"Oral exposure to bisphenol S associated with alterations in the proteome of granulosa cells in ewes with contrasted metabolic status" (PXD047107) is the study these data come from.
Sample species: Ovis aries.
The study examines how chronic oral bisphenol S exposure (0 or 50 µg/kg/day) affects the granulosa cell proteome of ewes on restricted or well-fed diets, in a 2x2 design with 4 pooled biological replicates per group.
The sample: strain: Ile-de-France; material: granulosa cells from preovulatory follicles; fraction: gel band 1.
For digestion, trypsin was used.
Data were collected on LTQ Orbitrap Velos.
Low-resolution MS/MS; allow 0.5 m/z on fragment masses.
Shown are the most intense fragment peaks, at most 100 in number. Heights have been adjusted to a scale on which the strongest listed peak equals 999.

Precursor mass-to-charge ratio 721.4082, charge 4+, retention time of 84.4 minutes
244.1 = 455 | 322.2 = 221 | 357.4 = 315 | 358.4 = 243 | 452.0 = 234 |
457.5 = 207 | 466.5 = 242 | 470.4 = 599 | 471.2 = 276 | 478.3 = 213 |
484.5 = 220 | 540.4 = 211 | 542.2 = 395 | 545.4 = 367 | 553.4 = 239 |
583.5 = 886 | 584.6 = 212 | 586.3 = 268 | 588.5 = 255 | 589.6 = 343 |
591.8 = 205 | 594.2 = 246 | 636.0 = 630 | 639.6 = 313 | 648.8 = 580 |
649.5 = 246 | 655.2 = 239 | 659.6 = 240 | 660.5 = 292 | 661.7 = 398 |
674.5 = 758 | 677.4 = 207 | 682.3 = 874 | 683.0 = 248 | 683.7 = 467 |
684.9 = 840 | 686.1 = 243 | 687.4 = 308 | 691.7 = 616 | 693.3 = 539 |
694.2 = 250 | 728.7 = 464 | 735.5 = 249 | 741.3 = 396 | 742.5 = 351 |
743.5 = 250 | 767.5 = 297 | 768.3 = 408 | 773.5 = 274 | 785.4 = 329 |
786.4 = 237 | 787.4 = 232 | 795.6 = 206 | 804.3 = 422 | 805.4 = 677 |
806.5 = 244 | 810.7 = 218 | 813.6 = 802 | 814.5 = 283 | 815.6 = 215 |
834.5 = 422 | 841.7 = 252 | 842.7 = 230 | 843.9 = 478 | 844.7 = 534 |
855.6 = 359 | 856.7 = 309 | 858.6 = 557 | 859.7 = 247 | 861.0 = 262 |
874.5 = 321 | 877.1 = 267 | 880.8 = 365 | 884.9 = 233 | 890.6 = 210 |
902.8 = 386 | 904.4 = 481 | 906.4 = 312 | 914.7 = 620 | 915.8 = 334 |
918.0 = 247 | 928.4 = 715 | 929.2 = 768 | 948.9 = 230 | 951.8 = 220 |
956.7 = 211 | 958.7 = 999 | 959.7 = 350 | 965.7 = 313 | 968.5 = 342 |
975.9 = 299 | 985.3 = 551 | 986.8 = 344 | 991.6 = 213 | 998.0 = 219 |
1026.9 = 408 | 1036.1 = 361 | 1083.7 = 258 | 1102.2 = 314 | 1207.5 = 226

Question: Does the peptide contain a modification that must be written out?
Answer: No reportable modification.

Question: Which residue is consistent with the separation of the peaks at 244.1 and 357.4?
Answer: The two peaks differ by 113.3; this matches leucine or isoleucine (L/I), residue mass 113.1.

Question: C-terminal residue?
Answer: K (lysine).

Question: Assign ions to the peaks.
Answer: y2+ 244.1; y3+ 357.4; y4+ 470.4; y5+ 583.5; y5+ isotope 584.6; y6+ 682.3; y14++ or y7-H2O+ 795.6; y7+ 813.6; y7+ isotope 814.5; b8+ 841.7; b24+++ 880.8; y8+ 914.7; y8+ isotope 915.8; b18++ 985.3; b10+ 1083.7; b22++ 1207.5

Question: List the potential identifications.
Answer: RVAEGTQVLELPFKGDDITMVLILPK (99%)

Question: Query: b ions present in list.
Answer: b8, b10, b18, b22 and b24.